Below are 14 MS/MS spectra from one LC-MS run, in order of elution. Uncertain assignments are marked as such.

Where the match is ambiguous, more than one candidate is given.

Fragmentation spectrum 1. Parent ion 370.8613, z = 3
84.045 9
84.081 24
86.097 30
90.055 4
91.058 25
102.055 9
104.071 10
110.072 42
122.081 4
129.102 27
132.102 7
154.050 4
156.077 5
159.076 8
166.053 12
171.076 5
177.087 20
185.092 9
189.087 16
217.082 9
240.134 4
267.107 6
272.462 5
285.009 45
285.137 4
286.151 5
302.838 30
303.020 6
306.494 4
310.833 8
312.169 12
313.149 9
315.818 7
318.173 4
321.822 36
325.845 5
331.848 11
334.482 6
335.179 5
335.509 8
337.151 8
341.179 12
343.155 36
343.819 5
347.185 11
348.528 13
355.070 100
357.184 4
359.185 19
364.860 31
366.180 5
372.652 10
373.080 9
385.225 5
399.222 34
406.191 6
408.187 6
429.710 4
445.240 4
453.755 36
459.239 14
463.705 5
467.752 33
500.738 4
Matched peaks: 90.055 y1 +A, 177.087 y2 +S, 286.151 b2 +RE, 357.184 b3 +A, 399.222 b7++, 467.752 b8++ +H, 159.076 y2-H2O, 459.239 b8-NH3++, 364.860 parent-H2O+++, 84.045 E-H2O immonium, 86.097 L/I immonium, 102.055 E immonium, 110.072 H immonium
Call: REALRGNHSA, probability 55%
Measured neutral mass: 1109.562 Da

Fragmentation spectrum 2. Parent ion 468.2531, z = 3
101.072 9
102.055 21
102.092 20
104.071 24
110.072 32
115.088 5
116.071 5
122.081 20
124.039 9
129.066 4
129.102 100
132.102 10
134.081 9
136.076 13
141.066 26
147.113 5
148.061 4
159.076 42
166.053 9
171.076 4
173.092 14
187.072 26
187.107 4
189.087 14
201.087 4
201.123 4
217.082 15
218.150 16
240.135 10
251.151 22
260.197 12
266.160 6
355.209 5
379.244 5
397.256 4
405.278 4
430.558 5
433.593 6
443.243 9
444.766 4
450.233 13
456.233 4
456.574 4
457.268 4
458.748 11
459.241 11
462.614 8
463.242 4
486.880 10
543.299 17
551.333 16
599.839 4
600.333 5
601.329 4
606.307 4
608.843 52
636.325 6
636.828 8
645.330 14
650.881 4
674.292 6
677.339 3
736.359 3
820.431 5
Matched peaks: 132.102 y1 +L, 260.197 y2 +K, 397.256 y3 +H, 405.278 y6++ +RKK, 551.333 y8++ +YE, 608.843 y9++ +D, 187.072 b2 +GE, 636.325 b10++, 379.244 y3-H2O, 599.839 y9-H2O++, 600.333 y9-NH3++, 159.076 a2, 102.055 E immonium, 110.072 H immonium, 136.076 Y immonium, 636.828 b10++ 13C
Call: GEDYERKKHKL, probability 95%
Modifications: none
Measured neutral mass: 1401.737 Da

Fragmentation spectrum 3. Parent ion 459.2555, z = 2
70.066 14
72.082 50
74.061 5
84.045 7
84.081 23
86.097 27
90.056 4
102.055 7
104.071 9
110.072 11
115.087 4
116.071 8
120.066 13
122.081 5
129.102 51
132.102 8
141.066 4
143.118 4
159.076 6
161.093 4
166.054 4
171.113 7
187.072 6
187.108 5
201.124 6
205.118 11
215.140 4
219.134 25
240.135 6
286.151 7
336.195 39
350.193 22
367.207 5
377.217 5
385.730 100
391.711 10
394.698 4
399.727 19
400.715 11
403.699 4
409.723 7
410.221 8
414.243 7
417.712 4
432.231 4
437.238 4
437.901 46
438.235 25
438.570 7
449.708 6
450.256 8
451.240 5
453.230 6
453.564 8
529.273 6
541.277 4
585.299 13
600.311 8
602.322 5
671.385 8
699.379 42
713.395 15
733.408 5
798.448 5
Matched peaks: 120.066 y1 +T, 219.134 y2 +V, 286.151 b2 +RE, 414.243 b3 +K, 529.273 b4 +D, 600.311 b5 +A, 699.379 b6 +V, 350.193 b6++, 798.448 b7 +V, 399.727 b7++, 102.055 y1-H2O, 201.124 y2-H2O, 671.385 a6, 72.082 V immonium, 74.061 T immonium, 84.045 E-H2O immonium, 84.081 K-NH3 immonium
Call: REKDAVVT, probability 95%
Modifications: none
Measured neutral mass: 916.496 Da

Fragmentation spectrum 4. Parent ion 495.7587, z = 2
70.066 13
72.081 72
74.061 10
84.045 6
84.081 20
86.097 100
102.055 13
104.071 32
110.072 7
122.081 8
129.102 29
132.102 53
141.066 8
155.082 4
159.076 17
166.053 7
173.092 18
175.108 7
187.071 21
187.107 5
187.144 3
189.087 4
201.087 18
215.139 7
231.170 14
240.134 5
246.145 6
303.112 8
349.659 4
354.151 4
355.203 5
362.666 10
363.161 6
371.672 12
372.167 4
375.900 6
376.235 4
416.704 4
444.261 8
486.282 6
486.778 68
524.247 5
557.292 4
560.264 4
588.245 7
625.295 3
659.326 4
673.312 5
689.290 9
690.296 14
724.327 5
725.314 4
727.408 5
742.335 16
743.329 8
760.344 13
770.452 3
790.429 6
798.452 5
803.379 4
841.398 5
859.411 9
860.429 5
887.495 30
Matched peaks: 132.102 y1 +L, 231.170 y2 +V, 790.429 y7, 201.087 b2 +AE, 673.312 b6, 760.344 b7 +S, 859.411 b8 +V, 742.335 b7-H2O, 743.329 b7-NH3, 371.672 b7-H2O++, 372.167 b7-NH3++, 841.398 b8-H2O, 173.092 a2, 187.107 int SV, 189.087 int TS, 72.081 V immonium, 74.061 T immonium, 84.045 E-H2O immonium, 84.081 K-NH3 immonium, 86.097 L/I immonium, 102.055 E immonium
Call: AEKENTSVL, probability 70%
Measured neutral mass: 989.503 Da

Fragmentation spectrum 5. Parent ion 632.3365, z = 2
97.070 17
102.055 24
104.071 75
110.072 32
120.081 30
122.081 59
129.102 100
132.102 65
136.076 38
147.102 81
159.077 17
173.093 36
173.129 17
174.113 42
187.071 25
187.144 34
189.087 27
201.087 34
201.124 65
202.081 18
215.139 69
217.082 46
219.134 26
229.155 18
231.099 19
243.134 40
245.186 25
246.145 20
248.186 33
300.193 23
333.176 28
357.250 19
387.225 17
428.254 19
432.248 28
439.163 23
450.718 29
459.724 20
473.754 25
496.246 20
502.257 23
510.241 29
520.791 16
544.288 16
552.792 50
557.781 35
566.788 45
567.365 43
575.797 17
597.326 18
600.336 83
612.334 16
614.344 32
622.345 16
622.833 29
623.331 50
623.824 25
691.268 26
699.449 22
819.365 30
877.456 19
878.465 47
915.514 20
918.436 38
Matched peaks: 132.102 y1 +L, 245.186 y2 +L, 691.268 b5, 819.365 b6 +K, 918.436 b7 +V, 459.724 b7++, 510.241 b8++ +T, 566.788 b9++ +L, 450.718 b7-H2O++, 557.781 b9-H2O++, 600.336 parent-CH4SO++, 623.331 parent-H2O++, 623.824 parent-NH3++, 102.055 E immonium
Call: REM[+15.9949]EEKVTLL, probability 55%
Measured neutral mass: 1262.658 Da

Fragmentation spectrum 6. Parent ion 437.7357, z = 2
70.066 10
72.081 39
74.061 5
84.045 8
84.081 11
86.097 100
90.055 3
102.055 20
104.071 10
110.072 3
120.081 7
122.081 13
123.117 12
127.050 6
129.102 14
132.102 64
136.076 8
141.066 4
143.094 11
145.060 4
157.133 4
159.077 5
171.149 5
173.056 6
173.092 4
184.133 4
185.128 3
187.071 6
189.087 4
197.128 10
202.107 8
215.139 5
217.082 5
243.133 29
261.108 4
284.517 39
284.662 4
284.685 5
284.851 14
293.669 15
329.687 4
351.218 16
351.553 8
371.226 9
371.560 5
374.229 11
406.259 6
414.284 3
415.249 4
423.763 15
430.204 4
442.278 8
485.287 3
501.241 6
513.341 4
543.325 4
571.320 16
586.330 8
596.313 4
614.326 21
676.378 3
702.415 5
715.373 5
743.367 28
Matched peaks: 132.102 y1 +L, 374.229 y3 +LE, 702.415 y6 +TRA, 173.056 b2 +GD, 430.204 b4 +TR, 501.241 b5 +A, 614.326 b6 +L, 743.367 b7 +E, 243.133 y2-H2O, 596.313 b6-H2O, 145.060 a2, 586.330 a6, 715.373 a7, 442.278 int TRAL, 74.061 T immonium, 84.045 E-H2O immonium, 86.097 L/I immonium, 102.055 E immonium
Call: GDTRALEL, probability 80%
Measured neutral mass: 873.457 Da

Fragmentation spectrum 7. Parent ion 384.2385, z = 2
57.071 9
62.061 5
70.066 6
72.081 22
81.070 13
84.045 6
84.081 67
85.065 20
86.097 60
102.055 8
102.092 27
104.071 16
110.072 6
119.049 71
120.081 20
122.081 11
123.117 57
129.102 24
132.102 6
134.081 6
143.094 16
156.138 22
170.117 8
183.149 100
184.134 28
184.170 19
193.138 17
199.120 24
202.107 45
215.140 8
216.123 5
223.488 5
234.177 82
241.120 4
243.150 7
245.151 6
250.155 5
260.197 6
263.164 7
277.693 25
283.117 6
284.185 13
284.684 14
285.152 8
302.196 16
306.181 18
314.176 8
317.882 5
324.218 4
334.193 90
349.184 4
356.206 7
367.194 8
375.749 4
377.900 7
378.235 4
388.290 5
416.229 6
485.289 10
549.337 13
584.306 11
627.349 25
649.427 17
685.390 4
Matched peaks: none made
Call: unidentified
Measured neutral mass: 766.462 Da

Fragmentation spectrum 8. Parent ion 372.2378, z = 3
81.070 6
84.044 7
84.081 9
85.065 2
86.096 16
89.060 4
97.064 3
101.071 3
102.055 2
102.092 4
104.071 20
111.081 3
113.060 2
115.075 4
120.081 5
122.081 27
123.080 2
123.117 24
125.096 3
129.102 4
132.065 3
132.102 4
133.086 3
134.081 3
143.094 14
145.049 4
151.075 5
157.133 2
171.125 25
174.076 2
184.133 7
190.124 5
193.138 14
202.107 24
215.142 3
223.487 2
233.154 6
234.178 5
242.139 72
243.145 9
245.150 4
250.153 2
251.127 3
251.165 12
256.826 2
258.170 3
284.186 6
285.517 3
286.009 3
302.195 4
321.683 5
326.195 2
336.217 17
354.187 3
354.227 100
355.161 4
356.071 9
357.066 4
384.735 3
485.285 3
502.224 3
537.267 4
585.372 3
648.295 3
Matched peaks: none made
Call: unknown
Measured neutral mass: 1113.692 Da

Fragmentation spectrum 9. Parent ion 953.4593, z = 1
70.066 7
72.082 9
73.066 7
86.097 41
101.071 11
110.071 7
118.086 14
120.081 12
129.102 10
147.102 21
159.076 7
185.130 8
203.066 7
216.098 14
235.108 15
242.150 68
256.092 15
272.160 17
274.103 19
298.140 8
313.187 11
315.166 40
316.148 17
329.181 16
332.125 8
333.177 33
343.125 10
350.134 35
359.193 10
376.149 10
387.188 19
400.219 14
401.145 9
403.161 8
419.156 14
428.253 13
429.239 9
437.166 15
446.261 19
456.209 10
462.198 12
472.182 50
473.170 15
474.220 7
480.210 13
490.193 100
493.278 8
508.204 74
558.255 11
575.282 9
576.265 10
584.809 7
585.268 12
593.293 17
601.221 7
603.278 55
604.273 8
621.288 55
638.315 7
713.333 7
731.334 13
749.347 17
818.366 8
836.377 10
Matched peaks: 118.086 y1 +V, 333.177 y3 +QS, 446.261 y4 +L, 235.108 b2 +SF, 350.134 b3 +D, 437.166 b4 +S, 508.204 b5 +A, 621.288 b6 +L, 749.347 b7 +Q, 836.377 b8 +S, 315.166 y3-H2O, 428.253 y4-H2O, 429.239 y4-NH3, 419.156 b4-H2O, 490.193 b5-H2O, 603.278 b6-H2O, 731.334 b7-H2O, 818.366 b8-H2O, 480.210 a5, 593.293 a6, 159.076 int SA, 185.130 int AL, 203.066 int DS, 216.098 int QS, 242.150 int LQ, 256.092 int DSA-H2O, 272.160 int SAL, 274.103 int DSA, 313.187 int ALQ, 329.181 int LQS, 387.188 int DSAL, 400.219 int SALQ, 72.082 V immonium, 86.097 L/I immonium, 101.071 Q immonium, 120.081 F immonium
Call: SFDSALQSV, probability 98%
Modifications: none
Measured neutral mass: 952.452 Da

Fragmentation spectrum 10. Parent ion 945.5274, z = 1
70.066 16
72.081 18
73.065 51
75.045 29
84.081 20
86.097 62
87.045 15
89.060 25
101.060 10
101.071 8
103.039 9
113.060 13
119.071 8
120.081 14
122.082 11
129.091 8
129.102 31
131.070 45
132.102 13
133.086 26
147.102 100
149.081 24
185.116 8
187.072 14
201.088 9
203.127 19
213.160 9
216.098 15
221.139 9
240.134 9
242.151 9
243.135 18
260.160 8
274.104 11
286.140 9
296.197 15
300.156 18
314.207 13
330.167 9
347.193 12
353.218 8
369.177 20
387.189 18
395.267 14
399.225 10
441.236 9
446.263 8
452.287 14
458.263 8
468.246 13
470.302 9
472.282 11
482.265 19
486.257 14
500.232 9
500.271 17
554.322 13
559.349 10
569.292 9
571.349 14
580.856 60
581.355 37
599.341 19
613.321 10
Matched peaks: 132.102 y1 +L, 260.160 y2 +Q, 347.193 y3 +S, 446.263 y4 +V, 559.349 y5 +L, 187.072 b2 +GE, 274.104 b3 +S, 387.189 b4 +I, 500.271 b5 +L, 599.341 b6 +V, 242.151 y2-H2O, 369.177 b4-H2O, 482.265 b5-H2O, 571.349 a6, 296.197 int SIL-H2O, 314.207 int SIL, 330.167 int ESI, 72.081 V immonium, 86.097 L/I immonium, 101.071 Q immonium
Call: GESILVSQL, probability 80%; SALDVLSQI, probability 10%; ELGSLVQSL, probability 5%
Measured neutral mass: 944.520 Da

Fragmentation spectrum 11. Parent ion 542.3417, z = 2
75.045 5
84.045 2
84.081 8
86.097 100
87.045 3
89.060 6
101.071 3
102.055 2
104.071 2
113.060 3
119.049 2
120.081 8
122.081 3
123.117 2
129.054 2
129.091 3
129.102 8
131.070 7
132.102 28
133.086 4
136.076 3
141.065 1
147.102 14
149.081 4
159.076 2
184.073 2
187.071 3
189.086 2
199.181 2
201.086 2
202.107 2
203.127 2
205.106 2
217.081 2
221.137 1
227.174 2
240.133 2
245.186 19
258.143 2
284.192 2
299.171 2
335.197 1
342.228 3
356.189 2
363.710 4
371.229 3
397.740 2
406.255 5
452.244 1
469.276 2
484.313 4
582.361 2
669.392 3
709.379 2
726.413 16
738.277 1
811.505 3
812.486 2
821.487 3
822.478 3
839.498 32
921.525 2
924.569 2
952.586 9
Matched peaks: 132.102 y1 +L, 245.186 y2 +L, 258.143 b2 +KE, 371.229 b3 +L, 484.313 b4 +L, 669.392 b6 +GQ, 335.197 b6++, 726.413 b7 +G, 363.710 b7++, 839.498 b8 +L, 952.586 b9 +L, 227.174 y2-H2O, 240.133 b2-H2O, 821.487 b8-H2O, 822.478 b8-NH3, 811.505 a8, 299.171 int LGQ, 356.189 int LGQG, 84.045 E-H2O immonium, 84.081 K-NH3 immonium, 86.097 L/I immonium, 101.071 Q immonium, 102.055 E immonium
Call: KELLGQGLLL, probability 98%
Modifications: none
Measured neutral mass: 1082.669 Da

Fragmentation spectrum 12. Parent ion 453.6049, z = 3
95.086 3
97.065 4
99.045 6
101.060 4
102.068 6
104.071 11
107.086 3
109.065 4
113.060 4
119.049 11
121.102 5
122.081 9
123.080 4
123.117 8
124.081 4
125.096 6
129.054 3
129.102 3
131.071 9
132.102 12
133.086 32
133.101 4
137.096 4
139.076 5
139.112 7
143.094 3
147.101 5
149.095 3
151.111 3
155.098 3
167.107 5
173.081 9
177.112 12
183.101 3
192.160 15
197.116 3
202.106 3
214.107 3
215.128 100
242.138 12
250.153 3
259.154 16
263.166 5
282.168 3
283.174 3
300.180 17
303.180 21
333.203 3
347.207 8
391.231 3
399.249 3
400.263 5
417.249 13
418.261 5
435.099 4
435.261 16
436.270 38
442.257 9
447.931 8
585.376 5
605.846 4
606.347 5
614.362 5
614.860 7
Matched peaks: none made
Call: unknown
Measured neutral mass: 1357.793 Da

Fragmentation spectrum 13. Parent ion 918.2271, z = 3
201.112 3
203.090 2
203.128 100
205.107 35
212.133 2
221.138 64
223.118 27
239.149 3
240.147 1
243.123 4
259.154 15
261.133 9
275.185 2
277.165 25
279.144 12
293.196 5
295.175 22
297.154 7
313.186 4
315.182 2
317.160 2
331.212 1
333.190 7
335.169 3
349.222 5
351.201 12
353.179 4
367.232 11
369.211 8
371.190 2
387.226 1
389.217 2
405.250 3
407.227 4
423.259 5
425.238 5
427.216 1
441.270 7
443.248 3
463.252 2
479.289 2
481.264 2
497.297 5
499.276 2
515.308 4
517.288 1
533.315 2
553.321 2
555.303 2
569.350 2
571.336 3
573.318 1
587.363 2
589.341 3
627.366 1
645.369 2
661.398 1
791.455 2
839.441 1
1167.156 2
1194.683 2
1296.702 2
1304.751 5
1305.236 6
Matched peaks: none made
Call: unidentified
Measured neutral mass: 2751.659 Da

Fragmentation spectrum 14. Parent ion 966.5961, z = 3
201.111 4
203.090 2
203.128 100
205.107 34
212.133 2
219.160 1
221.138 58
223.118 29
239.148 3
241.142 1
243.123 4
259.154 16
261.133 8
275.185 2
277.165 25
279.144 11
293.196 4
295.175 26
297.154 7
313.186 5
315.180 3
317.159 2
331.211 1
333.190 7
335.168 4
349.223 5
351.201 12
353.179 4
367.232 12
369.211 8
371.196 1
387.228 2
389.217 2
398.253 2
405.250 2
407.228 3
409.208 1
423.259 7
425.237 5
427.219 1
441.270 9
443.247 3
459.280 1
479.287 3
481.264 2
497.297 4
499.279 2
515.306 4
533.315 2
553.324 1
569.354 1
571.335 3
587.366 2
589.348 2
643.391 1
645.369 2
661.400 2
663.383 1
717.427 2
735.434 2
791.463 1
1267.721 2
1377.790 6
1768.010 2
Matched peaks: none made
Call: no peptide assigned
Measured neutral mass: 2896.766 Da

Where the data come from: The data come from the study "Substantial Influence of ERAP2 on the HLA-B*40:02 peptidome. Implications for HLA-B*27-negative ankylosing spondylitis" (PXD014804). The biological source of the sample is Homo sapiens. Recorded for this sample: strain: HMy2.C1R transfected with HLA-B*40:02; material: B lymphoblastoid cells; extract: HLA class I-bound peptides (W6/32 immunoaffinity, acid elution). Protease treatment was omitted before the peptides were measured. The instrument in this experiment was Q Exactive; ions were fragmented by HCD.